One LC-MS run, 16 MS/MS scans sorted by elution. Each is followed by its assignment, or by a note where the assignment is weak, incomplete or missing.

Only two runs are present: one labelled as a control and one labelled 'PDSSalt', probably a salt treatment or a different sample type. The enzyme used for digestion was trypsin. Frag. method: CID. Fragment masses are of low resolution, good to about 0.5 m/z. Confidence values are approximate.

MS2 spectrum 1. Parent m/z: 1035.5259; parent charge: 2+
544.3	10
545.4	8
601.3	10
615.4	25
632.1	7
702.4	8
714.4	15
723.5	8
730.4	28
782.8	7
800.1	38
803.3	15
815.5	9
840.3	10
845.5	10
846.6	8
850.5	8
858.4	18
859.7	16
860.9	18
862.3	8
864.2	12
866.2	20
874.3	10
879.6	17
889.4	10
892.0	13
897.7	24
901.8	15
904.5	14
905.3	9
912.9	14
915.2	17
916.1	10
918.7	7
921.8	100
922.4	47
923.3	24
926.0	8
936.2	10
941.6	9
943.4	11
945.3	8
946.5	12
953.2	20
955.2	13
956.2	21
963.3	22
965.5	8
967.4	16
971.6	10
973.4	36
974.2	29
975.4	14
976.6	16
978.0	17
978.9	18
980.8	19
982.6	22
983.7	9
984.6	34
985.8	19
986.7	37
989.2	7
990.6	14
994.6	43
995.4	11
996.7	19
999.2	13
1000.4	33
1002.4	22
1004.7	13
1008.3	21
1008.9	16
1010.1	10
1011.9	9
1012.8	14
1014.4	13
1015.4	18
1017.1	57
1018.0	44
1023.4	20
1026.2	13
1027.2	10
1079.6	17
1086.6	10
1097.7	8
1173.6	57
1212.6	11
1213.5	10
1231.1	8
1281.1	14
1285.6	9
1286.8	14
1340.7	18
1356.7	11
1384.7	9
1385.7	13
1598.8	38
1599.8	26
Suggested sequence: IGATEPSQLSIDQN(+0.98)AQGLAR (0.95)
Cleavages seen: 10 of 19
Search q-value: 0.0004
What each peak is:
  1173.6 y11
  800.1 y15^2
  1598.8 y15
  973.4 y9
  984.6 b10
  730.4 y7
  1599.8 y15 13C
  615.4 y6
  897.7 b9
  985.8 b10 13C
  858.4 y8
  1340.7 b13
  1079.6 b11-18
  879.6 b9-18
  915.2 y17^2
  1286.8 y12
  1212.6 b12
  544.3 y5
  1086.6 y10
  1097.7 b11

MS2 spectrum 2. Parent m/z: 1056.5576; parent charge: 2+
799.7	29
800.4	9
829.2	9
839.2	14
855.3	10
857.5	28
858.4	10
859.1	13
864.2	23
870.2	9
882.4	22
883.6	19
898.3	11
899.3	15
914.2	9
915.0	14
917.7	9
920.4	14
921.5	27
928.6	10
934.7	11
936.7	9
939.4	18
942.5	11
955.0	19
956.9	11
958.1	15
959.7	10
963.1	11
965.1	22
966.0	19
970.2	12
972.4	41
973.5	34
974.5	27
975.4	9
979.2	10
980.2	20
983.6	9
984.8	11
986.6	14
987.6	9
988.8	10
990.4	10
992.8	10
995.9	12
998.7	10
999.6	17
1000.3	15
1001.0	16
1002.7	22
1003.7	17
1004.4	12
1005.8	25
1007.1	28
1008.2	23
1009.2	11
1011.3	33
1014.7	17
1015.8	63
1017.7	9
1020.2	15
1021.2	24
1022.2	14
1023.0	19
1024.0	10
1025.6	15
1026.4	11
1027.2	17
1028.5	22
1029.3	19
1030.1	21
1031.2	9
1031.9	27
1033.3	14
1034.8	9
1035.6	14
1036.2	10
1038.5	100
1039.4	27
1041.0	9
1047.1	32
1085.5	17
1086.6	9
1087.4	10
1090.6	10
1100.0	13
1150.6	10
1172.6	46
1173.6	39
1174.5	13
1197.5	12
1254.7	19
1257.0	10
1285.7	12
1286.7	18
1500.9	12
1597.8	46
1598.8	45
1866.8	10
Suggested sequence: IGLTEPSQLSIDQNAQGLAR selected as M+1 (0.99)
Cleavages seen: 7 of 19
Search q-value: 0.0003
What each peak is:
  1172.6 y11
  1597.8 y15
  1598.8 y15 13C
  972.4 y9
  1173.6 y11 13C
  1047.1 precursor-18^2
  799.7 y15^2
  857.5 y8
  921.5 b9-18
  1254.7 b12
  939.4 b9
  1085.5 y10
  1285.7 y12
  1500.9 y14
  858.4 y8 13C
  1086.6 y10 13C

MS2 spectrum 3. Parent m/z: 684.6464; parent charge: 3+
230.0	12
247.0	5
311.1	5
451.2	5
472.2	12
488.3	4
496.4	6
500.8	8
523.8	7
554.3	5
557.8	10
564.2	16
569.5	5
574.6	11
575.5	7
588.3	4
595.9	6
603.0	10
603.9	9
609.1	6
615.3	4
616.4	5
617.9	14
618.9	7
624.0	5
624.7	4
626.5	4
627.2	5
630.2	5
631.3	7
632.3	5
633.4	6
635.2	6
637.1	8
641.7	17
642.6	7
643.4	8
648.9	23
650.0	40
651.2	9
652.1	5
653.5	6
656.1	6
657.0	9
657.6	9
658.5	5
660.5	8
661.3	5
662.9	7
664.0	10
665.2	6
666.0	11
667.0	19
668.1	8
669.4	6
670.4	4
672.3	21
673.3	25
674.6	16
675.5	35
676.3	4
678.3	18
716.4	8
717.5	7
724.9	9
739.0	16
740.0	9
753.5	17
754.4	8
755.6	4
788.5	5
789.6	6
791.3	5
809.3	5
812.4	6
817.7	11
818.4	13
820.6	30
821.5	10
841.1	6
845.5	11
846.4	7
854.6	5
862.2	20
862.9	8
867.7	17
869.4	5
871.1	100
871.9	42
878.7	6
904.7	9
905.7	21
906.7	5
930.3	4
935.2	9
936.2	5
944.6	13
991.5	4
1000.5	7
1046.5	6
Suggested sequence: YM(+15.99)TYLESFGPEEHYLR selected as M+1 (0.99)
Cleavages seen: 9 of 15
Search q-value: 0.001
What each peak is:
  871.1 y14^2
  820.6 y13^2
  678.3 precursor-18^3
  739.0 y12^2
  617.9 y10^2
  944.6 y15^2
  574.6 y9^2
  500.8 y8^2
  1000.5 y8
  311.1 b2
  451.2 y3
  588.3 y4

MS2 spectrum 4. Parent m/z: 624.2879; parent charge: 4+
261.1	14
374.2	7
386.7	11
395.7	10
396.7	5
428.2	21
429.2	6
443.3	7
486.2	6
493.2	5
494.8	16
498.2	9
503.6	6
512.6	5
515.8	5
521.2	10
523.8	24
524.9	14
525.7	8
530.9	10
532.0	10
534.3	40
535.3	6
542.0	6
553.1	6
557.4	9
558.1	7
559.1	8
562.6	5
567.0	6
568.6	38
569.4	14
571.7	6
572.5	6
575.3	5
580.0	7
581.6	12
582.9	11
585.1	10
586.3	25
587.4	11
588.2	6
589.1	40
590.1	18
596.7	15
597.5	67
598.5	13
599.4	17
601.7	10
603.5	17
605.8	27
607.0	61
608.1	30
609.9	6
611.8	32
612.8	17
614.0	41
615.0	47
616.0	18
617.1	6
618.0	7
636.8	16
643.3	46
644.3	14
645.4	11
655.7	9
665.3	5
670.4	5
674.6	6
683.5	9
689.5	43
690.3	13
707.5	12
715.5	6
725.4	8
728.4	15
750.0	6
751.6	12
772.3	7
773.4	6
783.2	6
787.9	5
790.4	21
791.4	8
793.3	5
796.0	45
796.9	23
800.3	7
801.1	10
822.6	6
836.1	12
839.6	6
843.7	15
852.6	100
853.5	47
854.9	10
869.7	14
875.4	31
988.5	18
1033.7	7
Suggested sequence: LNEHHMFDFTC(+57.02)SALFGGTPPSK selected as M+1 (0.99)
Cleavages seen: 6 of 21
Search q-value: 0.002
What each peak is:
  852.6 b14^2
  643.3 y7
  796.0 b13^2
  689.5 b18^3
  568.6 b14^3
  611.8 y12^2
  586.3 y6
  790.4 y8
  428.2 y4
  636.8 b10^2 or b16^3
  644.3 y7 13C
  587.4 y6 13C
  395.7 y8^2
  791.4 y8 13C
  1033.7 b18^2
  772.3 y8-18
  429.2 y4 13C

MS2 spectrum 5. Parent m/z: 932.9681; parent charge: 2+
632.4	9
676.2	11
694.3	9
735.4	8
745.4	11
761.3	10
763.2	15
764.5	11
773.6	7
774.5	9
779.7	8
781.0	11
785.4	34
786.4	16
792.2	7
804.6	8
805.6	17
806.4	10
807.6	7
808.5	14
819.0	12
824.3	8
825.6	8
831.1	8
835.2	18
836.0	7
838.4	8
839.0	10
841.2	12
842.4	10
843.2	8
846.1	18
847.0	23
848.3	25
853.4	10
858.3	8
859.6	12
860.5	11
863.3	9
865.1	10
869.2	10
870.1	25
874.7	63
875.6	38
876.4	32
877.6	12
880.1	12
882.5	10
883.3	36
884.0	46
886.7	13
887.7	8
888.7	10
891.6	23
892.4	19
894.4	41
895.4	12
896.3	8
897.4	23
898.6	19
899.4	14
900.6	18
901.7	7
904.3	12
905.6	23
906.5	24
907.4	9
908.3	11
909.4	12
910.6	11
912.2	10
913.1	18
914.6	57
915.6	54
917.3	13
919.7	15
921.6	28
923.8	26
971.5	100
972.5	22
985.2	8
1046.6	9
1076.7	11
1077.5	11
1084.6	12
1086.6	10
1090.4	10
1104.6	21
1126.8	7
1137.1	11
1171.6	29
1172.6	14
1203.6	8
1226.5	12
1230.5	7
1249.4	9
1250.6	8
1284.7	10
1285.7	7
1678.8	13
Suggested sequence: SQSDYISIPIEGPYKPA (0.99)
Cleavages seen: 8 of 16
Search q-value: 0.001
Cleavage: one end was not made by the enzyme
What each peak is:
  971.5 y9
  894.4 b8
  1171.6 y11
  972.5 y9 13C
  1104.6 b10
  1172.6 y11 13C
  1678.8 b15
  895.4 b8 13C
  1084.6 y10
  676.2 b6-18
  1284.7 y12
  1086.6 b10-18
  761.3 y7
  632.4 y6
  694.3 b6
  825.6 y15^2
  1285.7 y12 13C

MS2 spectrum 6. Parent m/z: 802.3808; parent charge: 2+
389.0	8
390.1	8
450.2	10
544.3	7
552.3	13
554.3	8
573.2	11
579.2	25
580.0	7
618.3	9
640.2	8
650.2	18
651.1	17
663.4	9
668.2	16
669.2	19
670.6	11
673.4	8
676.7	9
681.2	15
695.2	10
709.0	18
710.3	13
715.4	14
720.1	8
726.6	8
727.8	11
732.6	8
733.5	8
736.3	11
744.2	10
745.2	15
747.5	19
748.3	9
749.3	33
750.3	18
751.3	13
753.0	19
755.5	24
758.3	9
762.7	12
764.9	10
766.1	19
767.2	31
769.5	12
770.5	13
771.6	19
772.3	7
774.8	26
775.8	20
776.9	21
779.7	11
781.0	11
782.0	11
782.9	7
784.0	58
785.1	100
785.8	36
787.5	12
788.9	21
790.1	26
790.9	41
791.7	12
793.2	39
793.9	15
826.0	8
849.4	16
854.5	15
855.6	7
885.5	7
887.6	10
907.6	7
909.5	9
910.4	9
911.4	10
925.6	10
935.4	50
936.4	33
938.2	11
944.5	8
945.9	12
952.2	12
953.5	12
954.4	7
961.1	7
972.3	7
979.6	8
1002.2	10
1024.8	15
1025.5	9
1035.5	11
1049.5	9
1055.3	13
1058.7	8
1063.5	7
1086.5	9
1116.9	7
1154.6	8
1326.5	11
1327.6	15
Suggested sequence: IYDYLWVAEDGMK selected as M+1 (0.85)
Cleavages seen: 6 of 12
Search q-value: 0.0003
What each peak is:
  935.4 y8
  793.2 precursor-18^2
  749.3 y7
  936.4 y8 13C
  579.2 y5
  650.2 y6
  750.3 y7 13C
  668.2 b5
  854.5 b6
  953.5 b7
  1326.5 y11
  450.2 y4
  640.2 a5
  855.6 b6 13C
  954.4 b7 13C
  580.0 y5 13C

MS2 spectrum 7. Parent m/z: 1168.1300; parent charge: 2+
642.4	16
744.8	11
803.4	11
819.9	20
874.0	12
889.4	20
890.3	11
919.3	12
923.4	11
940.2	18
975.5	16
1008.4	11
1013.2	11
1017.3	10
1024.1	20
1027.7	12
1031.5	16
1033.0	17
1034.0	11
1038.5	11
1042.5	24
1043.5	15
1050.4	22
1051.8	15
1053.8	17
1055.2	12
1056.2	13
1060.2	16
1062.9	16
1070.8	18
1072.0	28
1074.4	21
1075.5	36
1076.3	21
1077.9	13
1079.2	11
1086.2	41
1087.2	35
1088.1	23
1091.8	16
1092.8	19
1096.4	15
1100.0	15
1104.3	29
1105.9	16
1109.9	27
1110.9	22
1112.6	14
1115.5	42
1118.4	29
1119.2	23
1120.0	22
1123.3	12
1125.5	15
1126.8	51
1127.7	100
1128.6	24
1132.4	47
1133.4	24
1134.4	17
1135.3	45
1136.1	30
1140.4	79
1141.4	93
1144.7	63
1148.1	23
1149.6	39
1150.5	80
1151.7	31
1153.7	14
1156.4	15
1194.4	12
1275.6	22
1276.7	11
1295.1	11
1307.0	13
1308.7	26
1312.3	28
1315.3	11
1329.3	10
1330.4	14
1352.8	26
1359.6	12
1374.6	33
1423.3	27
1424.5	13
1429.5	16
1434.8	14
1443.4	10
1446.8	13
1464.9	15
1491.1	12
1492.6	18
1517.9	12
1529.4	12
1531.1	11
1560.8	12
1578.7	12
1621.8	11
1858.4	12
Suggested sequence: no confident match

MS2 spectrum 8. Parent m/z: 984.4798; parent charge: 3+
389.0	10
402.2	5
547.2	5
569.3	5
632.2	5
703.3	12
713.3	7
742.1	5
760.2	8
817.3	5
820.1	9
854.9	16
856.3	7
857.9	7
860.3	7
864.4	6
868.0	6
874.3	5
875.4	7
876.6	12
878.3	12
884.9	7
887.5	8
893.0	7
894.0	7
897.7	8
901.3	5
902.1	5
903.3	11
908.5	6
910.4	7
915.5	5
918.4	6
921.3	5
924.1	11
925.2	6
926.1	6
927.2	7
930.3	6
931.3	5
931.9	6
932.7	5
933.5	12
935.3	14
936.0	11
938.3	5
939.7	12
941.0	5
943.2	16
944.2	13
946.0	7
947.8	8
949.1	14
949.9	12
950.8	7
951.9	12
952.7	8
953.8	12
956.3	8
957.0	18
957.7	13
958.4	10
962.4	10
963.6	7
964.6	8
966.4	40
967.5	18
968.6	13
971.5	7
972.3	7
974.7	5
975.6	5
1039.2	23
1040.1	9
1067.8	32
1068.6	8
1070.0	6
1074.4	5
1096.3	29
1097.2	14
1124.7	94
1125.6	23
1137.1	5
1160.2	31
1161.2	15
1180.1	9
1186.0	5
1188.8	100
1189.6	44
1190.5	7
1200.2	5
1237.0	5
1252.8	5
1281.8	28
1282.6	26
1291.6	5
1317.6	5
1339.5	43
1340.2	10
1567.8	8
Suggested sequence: C(+57.02)LDWGAGGGPDLIVDDGGDATLLIHEGVK selected as M+1 (0.99)
Cleavages seen: 16 of 28
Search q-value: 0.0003
What each peak is:
  1188.8 y25^2
  1124.7 y23^2
  1339.5 y27^2
  1067.8 y21^2
  1160.2 y24^2
  1096.3 y22^2
  1281.8 y26^2
  1039.2 y20^2
  854.9 y26^3
  878.3 b18^2
  703.3 b6
  933.5 y18^2
  876.6 y17^2
  936.0 b19^2
  924.1 y18-18^2
  389.0 b3
  962.4 b20-18^2
  820.1 y16^2
  760.2 b7
  908.5 y8
  569.3 y5
  632.2 b5
  817.3 b8
  874.3 b9
  1252.8 y12

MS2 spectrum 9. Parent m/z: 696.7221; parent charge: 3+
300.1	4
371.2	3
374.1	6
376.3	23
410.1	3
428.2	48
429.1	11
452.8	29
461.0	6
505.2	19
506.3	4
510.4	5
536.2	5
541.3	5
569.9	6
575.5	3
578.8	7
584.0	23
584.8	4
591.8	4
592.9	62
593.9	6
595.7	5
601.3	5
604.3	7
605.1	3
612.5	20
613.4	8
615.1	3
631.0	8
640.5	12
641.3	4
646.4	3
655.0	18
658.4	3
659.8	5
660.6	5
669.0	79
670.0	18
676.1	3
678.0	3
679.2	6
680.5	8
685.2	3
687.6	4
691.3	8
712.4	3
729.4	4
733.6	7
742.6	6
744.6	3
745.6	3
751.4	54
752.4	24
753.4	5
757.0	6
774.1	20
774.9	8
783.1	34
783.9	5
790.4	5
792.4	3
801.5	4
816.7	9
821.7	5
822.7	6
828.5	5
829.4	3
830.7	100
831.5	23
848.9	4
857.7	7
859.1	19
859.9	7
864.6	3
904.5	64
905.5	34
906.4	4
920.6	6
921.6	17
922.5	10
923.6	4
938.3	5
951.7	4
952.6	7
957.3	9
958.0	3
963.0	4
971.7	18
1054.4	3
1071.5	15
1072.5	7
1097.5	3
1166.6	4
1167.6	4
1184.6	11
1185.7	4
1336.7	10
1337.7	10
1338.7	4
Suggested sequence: LASVPSLTGSAISLVSVMQAR selected as M+1 (0.85)
Cleavages seen: 10 of 20
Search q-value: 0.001
What each peak is:
  592.9 b13^2
  751.4 b8-18
  783.1 b17-18^2
  752.4 b8-18 13C
  584.0 b13-18^2
  505.2 y4
  859.1 y17^2
  921.6 b19^2
  640.5 b14-18^2 or a7
  1184.6 b13
  957.3 b20^2
  691.3 y6
  604.3 y5
  374.1 y3
  790.4 y7
  1185.7 b13 13C
  506.3 y4 13C
  371.2 b4
  1097.5 b12

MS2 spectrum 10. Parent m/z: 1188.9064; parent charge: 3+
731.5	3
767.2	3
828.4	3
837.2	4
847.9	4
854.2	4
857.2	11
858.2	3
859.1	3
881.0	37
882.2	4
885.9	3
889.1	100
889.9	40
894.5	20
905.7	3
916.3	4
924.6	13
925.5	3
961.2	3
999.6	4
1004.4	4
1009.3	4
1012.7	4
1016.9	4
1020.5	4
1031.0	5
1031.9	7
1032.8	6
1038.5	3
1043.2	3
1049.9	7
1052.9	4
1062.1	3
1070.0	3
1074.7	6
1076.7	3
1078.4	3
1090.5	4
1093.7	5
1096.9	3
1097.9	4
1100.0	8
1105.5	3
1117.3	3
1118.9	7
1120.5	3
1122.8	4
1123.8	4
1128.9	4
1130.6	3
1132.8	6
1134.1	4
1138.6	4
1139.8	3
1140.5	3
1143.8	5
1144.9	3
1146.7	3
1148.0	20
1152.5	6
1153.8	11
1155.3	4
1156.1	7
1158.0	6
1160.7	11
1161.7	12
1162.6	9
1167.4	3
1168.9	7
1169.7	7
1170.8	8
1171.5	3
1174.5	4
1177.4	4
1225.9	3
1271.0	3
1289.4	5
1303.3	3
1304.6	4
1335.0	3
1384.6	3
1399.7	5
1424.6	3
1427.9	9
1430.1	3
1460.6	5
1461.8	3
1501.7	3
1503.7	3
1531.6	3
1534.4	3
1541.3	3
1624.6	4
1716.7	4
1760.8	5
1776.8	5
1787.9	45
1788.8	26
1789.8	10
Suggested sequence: AASAIESFALEQLEANAAPPEVSELTSADVM(+15.99)EEK selected as M+1 (0.85)
Cleavages seen: 4 of 33
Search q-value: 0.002
What each peak is:
  889.1 y16^2
  1787.9 b18
  1788.8 b18 13C
  894.5 b18^2
  924.6 y17^2 or y8
  1776.8 y16
  1138.6 y10
  1716.7 b17
  1090.5 b11

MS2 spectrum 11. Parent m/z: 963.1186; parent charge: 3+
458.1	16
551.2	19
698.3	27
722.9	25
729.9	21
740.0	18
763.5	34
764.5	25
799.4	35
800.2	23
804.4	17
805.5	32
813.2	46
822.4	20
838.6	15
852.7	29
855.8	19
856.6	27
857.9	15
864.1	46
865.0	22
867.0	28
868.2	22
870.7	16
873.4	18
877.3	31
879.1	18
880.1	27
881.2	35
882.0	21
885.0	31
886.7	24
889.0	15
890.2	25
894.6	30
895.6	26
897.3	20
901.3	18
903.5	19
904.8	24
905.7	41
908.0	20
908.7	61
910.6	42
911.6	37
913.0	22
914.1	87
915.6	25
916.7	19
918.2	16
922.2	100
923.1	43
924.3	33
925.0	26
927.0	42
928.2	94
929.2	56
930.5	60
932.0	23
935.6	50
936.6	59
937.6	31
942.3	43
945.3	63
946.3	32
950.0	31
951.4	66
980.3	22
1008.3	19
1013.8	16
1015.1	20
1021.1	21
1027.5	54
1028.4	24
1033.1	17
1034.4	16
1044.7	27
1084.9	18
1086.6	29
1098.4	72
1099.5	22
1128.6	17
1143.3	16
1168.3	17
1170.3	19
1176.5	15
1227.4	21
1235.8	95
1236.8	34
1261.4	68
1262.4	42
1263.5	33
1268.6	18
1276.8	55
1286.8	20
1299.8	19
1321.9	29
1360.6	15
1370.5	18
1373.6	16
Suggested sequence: FPATPDIGTLHDNFVYAVETFTDC(+57.02)R selected as M+1 (0.99)
Cleavages seen: 9 of 24
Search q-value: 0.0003
What each peak is:
  1235.8 y21^2
  928.2 y7
  1098.4 y9
  1261.4 y10
  930.5 b17^2
  929.2 y7 13C
  1276.8 b23^2
  1027.5 y8
  813.2 b15^2
  1262.4 y10 13C
  799.4 y6 or b8
  1044.7 y17^2 or b19^2
  698.3 y5
  1028.4 y8 13C
  1099.5 y9 13C
  551.2 y4
  1360.6 y11

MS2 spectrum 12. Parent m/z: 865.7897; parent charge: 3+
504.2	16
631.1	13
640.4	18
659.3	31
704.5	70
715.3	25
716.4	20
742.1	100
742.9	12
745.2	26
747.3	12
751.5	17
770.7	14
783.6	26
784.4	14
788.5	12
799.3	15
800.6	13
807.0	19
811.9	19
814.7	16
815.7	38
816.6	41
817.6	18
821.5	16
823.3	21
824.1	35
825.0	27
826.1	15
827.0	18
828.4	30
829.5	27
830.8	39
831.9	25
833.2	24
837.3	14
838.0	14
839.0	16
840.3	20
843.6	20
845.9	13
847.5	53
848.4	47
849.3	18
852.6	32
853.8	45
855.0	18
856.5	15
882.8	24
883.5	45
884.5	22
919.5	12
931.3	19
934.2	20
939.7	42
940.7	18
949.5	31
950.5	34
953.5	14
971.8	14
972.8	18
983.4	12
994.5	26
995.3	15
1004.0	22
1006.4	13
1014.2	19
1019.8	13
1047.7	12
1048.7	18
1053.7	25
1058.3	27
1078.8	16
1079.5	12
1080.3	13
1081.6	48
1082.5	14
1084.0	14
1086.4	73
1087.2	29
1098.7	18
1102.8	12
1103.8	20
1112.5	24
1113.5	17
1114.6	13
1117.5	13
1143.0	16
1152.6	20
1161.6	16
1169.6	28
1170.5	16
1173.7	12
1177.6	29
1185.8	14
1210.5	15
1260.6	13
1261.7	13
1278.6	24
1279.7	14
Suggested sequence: LPPPVLQFADVTFGYSPDNLIYK selected as M+1 (0.75)
What each peak is:
  742.1 b14^2
  1086.4 b20^2
  704.5 b13-18^2
  816.6 y14^2
  949.5 y8
  1177.6 b11
  1169.6 y10
  1278.6 b12
  1112.5 y9
  1113.5 y9 13C
  504.2 b5
  1143.0 b21^2
  1170.5 y10 13C
  1279.7 b12 13C

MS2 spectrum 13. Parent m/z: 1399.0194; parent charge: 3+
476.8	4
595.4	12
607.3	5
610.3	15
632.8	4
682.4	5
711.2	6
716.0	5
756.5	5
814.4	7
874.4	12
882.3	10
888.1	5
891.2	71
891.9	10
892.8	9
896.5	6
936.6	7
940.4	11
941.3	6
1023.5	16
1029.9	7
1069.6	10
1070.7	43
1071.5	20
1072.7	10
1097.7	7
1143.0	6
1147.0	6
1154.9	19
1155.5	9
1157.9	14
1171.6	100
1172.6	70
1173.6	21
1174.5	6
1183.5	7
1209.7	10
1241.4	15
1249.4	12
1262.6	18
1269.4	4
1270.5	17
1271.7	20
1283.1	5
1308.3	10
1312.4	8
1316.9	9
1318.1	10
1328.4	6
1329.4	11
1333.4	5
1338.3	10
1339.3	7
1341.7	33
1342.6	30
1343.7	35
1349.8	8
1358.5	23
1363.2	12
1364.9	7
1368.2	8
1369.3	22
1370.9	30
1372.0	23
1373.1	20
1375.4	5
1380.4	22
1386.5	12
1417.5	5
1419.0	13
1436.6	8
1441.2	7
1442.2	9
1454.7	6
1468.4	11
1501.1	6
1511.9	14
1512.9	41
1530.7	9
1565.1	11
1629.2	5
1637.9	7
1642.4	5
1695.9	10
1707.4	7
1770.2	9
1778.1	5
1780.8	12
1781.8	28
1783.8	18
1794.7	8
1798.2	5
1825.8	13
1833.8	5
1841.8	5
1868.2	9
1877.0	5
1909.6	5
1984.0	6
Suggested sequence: LINEPAEGDEDENLLEQFAEGVPQTIAVTPEENEAILR selected as M+2 (0.85)
Cleavages seen: 11 of 37
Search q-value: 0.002
What each peak is:
  1171.6 y10
  891.2 y16^2
  1172.6 y10 13C
  1070.7 y9
  1341.7 y12
  1342.6 y12 13C
  1781.8 b16
  1071.5 y9 13C
  1270.5 y11
  610.3 a6
  1157.9 b21^2
  1511.9 b28^2
  1780.8 y16
  940.4 y17^2
  1155.5 a11
  1312.4 b12
  1441.2 y26^2
  1183.5 b11
  1984.0 y36^2
  1454.7 y13

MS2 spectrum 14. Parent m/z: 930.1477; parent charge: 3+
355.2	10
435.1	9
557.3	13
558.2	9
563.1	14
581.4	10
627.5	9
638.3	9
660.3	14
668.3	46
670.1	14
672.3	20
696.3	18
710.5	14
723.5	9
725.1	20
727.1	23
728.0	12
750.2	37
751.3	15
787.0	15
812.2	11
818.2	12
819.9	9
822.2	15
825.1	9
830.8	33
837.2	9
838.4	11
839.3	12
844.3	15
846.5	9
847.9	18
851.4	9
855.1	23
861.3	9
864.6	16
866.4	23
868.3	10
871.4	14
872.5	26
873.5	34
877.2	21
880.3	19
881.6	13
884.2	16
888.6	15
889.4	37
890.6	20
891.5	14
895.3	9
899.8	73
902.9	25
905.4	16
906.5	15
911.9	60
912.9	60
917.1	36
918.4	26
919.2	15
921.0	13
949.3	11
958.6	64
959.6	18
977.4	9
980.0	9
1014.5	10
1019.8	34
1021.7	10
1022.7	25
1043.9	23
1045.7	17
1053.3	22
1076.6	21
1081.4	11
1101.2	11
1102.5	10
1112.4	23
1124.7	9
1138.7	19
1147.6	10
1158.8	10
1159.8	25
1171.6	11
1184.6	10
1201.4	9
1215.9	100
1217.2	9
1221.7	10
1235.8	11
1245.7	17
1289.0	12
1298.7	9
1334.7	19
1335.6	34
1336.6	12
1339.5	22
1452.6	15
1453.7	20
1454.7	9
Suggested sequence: NSNDQLAEPSAVLLPLDQMPAFFLR selected as M+2 (0.75)
What each peak is:
  750.2 y6
  889.4 b17^2
  830.8 y14^2
  1022.7 y18^2
  727.1 b14^2
  1339.5 b13
  672.3 b6
  1334.7 y11
  751.3 y6 13C
  1452.6 b14
  435.1 y3

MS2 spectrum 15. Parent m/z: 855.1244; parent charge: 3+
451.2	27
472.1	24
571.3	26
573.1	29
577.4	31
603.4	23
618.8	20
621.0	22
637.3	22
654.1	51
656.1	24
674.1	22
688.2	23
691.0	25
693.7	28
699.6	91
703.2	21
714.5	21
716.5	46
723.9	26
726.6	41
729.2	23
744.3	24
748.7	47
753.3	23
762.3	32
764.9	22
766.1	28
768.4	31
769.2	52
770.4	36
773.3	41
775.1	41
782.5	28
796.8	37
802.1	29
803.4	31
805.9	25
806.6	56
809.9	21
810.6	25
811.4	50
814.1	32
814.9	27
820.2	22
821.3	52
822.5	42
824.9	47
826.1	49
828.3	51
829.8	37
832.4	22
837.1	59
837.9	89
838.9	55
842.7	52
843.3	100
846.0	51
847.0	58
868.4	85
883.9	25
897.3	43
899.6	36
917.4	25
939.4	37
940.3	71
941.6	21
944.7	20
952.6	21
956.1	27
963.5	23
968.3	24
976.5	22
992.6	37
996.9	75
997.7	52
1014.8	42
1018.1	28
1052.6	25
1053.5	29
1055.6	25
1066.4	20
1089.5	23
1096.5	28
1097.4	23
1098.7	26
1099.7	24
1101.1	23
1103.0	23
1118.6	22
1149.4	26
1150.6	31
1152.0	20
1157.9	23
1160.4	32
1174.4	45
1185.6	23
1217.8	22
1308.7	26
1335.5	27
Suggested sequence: TALVDAASVSSLM(+15.99)TTTEAIIVEVPK selected as M+1 (0.60)
What each peak is:
  868.4 y8
  996.9 y19^2 or b20^2
  940.3 b19^2
  828.3 b9
  824.9 y15^2
  1160.4 b23^2
  571.3 y5 or b6
  917.4 y17^2
  472.1 y4
  1089.5 y21^2
  729.2 b8

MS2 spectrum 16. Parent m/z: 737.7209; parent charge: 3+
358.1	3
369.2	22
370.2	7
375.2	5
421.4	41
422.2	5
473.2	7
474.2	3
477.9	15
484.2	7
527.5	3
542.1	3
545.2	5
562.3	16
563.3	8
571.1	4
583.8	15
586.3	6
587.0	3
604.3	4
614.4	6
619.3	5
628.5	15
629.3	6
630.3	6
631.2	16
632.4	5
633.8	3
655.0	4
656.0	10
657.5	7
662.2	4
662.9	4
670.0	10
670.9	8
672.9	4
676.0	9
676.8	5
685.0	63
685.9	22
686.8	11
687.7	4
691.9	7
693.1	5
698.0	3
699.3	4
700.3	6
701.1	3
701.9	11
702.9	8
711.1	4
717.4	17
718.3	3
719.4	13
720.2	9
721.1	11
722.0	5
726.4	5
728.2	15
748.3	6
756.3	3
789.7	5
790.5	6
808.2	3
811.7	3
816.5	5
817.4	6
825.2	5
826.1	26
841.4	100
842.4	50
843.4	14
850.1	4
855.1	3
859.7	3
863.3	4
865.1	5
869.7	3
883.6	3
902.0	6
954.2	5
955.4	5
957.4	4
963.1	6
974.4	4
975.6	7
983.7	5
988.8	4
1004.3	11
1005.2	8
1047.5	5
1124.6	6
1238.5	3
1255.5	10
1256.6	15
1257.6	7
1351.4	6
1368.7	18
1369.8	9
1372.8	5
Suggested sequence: DSPGGPWQFIGLLPLFDPPR selected as M+2 (0.99)
Cleavages seen: 9 of 19
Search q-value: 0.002
What each peak is:
  841.4 y7
  685.0 b13^2
  842.4 y7 13C
  421.4 y7^2
  369.2 y3
  1368.7 b13
  631.2 y5
  628.5 b12^2
  477.9 y8^2
  1004.3 y18^2
  1255.5 b12
  676.0 b13-18^2
  1369.8 b13 13C
  370.2 y3 13C
  484.2 y4
  1124.6 y10
  1047.5 y19^2
  726.4 y6-18
  850.1 y14^2